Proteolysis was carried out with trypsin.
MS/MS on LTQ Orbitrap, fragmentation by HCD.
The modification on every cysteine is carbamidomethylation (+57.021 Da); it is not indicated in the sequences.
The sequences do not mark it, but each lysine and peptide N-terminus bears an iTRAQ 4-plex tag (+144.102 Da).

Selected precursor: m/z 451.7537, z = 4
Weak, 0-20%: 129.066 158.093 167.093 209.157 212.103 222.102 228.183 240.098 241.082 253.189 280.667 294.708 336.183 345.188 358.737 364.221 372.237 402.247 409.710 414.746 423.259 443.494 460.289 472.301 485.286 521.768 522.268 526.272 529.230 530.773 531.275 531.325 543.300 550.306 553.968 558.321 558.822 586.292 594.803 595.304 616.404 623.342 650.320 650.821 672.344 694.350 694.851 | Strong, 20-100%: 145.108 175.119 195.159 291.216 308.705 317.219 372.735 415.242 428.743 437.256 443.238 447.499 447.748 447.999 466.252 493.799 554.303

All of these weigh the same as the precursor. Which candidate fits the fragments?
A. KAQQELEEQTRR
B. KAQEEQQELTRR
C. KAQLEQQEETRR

KAQQELEEQTRR, option A. Matched b and y ions per candidate: 15 for A, 6 for B and 8 for C.

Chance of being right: 99%
Peak identities: 145.11 -> intact tag, 158.09 -> y1-NH3, 175.12 -> y1, 209.16 -> b1 2+, 280.67 -> y4 2+, 308.71 -> b3 2+, 336.18 -> y5-H2O 2+, 345.19 -> y5 2+, 364.22 -> b4-NH3 2+, 372.74 -> b4 2+, 409.71 -> y6 2+, 415.24 -> y3-NH3, 428.74 -> b5-NH3 2+, 437.26 -> b5 2+, 447.50 -> prec-NH3 4+, 466.25 -> y7 2+, 485.29 -> b6-NH3 2+, 493.80 -> b6 2+, 521.77 -> y8-H2O 2+, 530.77 -> y8 2+, 531.28 -> y8 2+ isotope, 543.30 -> y4-NH3, 558.32 -> b7 2+, 558.82 -> b7 2+ isotope, 586.29 -> y9-NH3 2+, 594.80 -> y9 2+, 595.30 -> y9 2+ isotope, 616.40 -> b3, 650.32 -> y10-NH3 2+, 650.82 -> y10-NH3 2+ isotope, 672.34 -> y5-NH3, 694.35 -> y11 2+, 694.85 -> y11 2+ isotope